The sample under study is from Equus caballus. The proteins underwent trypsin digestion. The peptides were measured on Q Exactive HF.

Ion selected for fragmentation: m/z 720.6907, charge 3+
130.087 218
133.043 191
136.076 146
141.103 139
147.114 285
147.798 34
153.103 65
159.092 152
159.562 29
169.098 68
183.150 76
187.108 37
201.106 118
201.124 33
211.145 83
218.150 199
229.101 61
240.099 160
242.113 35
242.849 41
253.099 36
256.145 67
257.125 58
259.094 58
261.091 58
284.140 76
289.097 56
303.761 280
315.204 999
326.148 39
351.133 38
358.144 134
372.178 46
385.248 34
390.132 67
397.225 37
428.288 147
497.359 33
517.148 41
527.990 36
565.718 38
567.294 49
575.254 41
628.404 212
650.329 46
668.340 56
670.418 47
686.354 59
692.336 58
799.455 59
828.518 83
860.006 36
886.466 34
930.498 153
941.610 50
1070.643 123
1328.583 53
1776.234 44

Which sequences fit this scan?
LPWSTTC(cam)QQQMEELLPAK 99%

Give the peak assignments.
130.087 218 y1-NH3
133.043 191 Imm-C(cam)
136.076 146 ?
141.103 139 internal-PA-CO
147.114 285 y1
147.798 34 ?
153.103 65 ?
159.092 152 Imm-W
159.562 29 ?
169.098 68 internal-PA
183.150 76 a2
187.108 37 ?
201.106 118 ?
201.124 33 y2-NH3
211.145 83 b2
218.150 199 y2
229.101 61 ?
240.099 160 ?
242.113 35 ?
242.849 41 ?
253.099 36 ?
256.145 67 internal-PW-CO
257.125 58 internal-QQ
259.094 58 internal-EE
261.091 58 internal-ME
284.140 76 internal-PW
289.097 56 internal-C(cam)Q
303.761 280 ?
315.204 999 y3
326.148 39 ?
351.133 38 ?
358.144 134 ?
372.178 46 internal-EEL
385.248 34 ?
390.132 67 internal-MEE
397.225 37 b3
428.288 147 y4
497.359 33 ?
517.148 41 ?
527.990 36 ?
565.718 38 ?
567.294 49 b5-H2O
575.254 41 ?
628.404 212 ?
650.329 46 ?
668.340 56 b6-H2O
670.418 47 y6
686.354 59 b6
692.336 58 ?
799.455 59 y7
828.518 83 ?
860.006 36 ?
886.466 34 ?
930.498 153 y8
941.610 50 ?
1070.643 123 ?
1328.583 53 ?
1776.234 44 ?

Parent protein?
Complement factor B (CFB, A0A3Q2IDD2), residues 609 to 626 (shared; other genes: 1).

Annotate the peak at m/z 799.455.
At m/z 799.455: y7, corresponding to the last 7 residues (EELLPAK), charge 1+.

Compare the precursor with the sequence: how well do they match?
The theoretical m/z is 720.6870, which gives an error of +5.2 ppm.